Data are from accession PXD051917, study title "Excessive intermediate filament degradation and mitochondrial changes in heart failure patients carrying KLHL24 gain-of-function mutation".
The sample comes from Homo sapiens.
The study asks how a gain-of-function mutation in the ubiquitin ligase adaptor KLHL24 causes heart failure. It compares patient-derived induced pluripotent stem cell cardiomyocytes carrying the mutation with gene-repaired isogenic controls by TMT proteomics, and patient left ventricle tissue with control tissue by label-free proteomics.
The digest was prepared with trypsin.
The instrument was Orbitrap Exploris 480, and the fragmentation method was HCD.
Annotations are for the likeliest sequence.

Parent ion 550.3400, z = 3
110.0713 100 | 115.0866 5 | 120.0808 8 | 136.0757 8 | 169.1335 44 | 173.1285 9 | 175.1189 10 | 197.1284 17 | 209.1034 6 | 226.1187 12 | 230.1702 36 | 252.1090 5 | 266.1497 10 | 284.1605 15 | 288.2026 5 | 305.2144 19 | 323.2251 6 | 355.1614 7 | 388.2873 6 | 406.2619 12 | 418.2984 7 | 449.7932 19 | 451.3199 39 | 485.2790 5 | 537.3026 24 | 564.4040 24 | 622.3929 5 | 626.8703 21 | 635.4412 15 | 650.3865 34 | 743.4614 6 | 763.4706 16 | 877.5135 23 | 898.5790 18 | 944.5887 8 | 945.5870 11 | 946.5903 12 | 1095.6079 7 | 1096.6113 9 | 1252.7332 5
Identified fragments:
451.3199 → y1
564.4040 → y2
635.4412 → y3
406.2619 → b1
537.3026 → b2
650.3865 → b3
763.4706 → b4
877.5135 → b5
622.3929 → a3
209.1034 → int(HA)
252.1090 → int(NH)
110.0713 → imm H
305.2144 → tag ion
Interpretation: (tmtpro)-TMLINHALK(tmtpro)
Certainty: confident
Mods: a TMTpro tag on the N-terminus and a TMTpro tag on K9
Calculated mass: 1647.9991 Da
Precursor mass error: -0.6 ppm
Intensity explained: 50%
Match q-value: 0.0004
Protein: Origin recognition complex subunit 4 (ORC4, O43929)
Position in protein: 74-82
Taxon: Homo sapiens